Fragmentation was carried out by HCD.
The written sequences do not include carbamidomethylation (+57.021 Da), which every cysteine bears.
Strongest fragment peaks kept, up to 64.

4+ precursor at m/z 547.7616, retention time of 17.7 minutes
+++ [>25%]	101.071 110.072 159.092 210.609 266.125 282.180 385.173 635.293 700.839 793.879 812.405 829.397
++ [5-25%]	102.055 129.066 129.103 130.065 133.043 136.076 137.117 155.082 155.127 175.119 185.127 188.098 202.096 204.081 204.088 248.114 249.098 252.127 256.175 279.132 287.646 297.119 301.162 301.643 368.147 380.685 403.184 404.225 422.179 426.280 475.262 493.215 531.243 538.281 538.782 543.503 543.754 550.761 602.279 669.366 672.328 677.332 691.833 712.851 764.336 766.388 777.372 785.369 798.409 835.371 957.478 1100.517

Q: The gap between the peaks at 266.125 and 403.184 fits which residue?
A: The spacing comes out at 137.059. That corresponds to histidine (H), residue mass 137.059.

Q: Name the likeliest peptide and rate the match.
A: HQHQAWGSRPPAAECATQR
Reliability: confident, 99%

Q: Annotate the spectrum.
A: y1 175.12 | y3 404.23 | y4 475.26 | y5 635.29 | y6 764.34 | y7 835.37 | y10 1100.52 | y10^2 550.76 | y12^2 672.33 | y13^2 700.84 | y14^2 793.88 | y15^2 829.40 | b2 266.13 | b3 403.18 | b3^2 202.10 | b4 531.24 | b5 602.28 | b5^2 301.64 | b12^2 677.33 | b13^2 712.85 | b14^2 777.37 | y13-18^2 691.83 | y14-17^2 785.37 | b2-18 248.11 | b2-17 249.10 | b3-18 385.17 | prec-17^4 543.50 | int(GSR) 301.16 | immonium Q 101.07 | immonium E 102.06 | immonium H 110.07 | immonium C(cam) 133.04 | immonium W 159.09 | prec-17^4 M+1 543.75

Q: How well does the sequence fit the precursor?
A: Calc. m/z 547.7608, error +1.5 ppm.

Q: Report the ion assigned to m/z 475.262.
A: The identity of the m/z 475.262 peak is y4: the last 4 residues (ATQR), charge 1+.

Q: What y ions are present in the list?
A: y1, y3, y4, y5, y6, y7, y10, y12, y13, y14 and y15.

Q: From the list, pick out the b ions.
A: b2, b3, b4, b5, b12, b13 and b14.